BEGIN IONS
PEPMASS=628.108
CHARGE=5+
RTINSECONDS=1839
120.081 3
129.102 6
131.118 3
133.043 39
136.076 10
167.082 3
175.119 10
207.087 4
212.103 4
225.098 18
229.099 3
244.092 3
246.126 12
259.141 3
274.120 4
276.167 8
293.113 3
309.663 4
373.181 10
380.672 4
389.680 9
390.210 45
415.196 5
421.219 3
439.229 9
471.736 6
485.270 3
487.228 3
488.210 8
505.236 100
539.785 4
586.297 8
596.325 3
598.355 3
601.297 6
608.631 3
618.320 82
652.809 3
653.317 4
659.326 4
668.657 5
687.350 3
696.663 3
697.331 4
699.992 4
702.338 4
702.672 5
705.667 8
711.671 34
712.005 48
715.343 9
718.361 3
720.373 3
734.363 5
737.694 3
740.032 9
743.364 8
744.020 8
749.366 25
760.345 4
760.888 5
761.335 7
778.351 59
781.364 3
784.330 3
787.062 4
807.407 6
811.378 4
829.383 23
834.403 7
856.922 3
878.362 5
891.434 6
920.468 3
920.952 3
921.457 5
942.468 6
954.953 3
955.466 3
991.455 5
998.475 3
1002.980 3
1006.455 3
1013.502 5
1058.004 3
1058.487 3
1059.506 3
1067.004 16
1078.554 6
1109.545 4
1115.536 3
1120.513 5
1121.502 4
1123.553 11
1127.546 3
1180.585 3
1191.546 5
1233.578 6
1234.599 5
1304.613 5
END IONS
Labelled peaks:
- 175.119: y1
- 276.167: y2
- 390.210: y3
- 505.236: y4
- 618.320: y5
- 309.663: y5^2
- 778.351: y6
- 389.680: y6^2
- 891.434: y7
- 225.098: b2
- 439.229: b4
- 586.297: b5
- 715.343: b6
- 829.383: b7
- 415.196: b7^2
- 942.468: b8
- 471.736: b8^2
- 1013.502: b9
- 1127.546: b10
- 856.922: b15^2
- 920.952: b16^2
- 668.657: b17^3
- 1067.004: b18^2
- 711.671: b18^3
- 1123.553: b19^2
- 749.366: b19^3
- 787.062: b20^3
- 259.141: y2-NH3
- 373.181: y3-NH3
- 487.228: y4-H2O
- 488.210: y4-NH3
- 601.297: y5-NH3
- 760.345: y6-H2O
- 380.672: y6-H2O^2
- 207.087: b2-H2O
- 421.219: b4-H2O
- 697.331: b6-H2O
- 811.378: b7-H2O
- 1109.545: b10-H2O
- 1058.004: b18-H2O^2
- 1058.487: b18-NH3^2
- 687.350: a6
- 244.092: EN internal
- 246.126: LC(+57.02)-CO internal
- 274.120: LC(+57.02) internal
- 293.113: YE internal
- 120.081: immonium F
- 133.043: immonium C(cam)
- 136.076: immonium Y
- 712.005: b18^3 iso1
- 921.457: b16^2 iso1
Best candidate: HSTIFENLANKADRDQYELLC(+57.02)LDNTR, probability 99%
Modifications: carbamidomethylation on C21; Molecular formula: C133H210N40O46S; Matched intensity: 77%; Bonds covered: 19 of 25; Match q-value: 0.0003; Taxon: Homo sapiens; Observed mass: 3135.504 Da; Stretches of unproven order: H1-S2, T3-I4, K11-D15

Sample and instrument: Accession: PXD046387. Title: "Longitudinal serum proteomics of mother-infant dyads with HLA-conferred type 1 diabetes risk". The sample is from Homo sapiens. Conditions of this sample: material: cord blood serum; clinical group: HLA-conferred type 1 diabetes risk; time: birth. The peptides come from proteins digested with trypsin. Acquisition: HCD on Q Exactive HF.